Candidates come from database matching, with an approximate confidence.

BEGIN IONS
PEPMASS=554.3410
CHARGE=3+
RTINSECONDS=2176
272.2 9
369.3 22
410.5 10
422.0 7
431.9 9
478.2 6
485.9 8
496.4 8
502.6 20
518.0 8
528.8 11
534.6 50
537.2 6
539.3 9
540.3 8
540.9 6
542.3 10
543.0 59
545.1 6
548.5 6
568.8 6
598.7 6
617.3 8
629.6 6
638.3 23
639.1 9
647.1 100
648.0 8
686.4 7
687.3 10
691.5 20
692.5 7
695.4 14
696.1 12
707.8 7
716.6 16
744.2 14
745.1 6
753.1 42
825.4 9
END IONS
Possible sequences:
* IVRPPKKGSAAQRPR [high, 99%]
Mods: none
Formula: C72H129N27O18
Calculated mass: 1660.0009 Da
Matched intensity: 45%
Order taken from the database: I1-R3, P5-K6, G8-A10, A11-Q12
Ions assigned: y2+ 272.2, b3+ 369.3, b7++ 410.5, y8++ 422.0, y12+++ 431.9, y9++ 485.9, b10++ 518.0, y4-NH3+ 539.3, y10-H2O++ 540.9, precursor-H2O+++ 548.5, y11++ 598.7, b12++ 617.3, y12++ 647.1, b6+ 691.5, b6+ isotope 692.5, b13++ 695.4, b14++ 744.2, y8-NH3+ 825.4

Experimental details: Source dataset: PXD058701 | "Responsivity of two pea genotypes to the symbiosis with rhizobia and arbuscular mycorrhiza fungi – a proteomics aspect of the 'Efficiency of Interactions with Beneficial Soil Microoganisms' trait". Species: Lathyrus oleraceus. Conditions of this sample: strain: k-3358 (low responsive); material: root; treatment: non-inoculated control; time: 4 weeks growth; medium: non-sterile soil. Digested with trypsin. Fragment spectra were generated by CID and measured on LTQ Orbitrap. The fragment scans are low resolution (about ±0.5 m/z).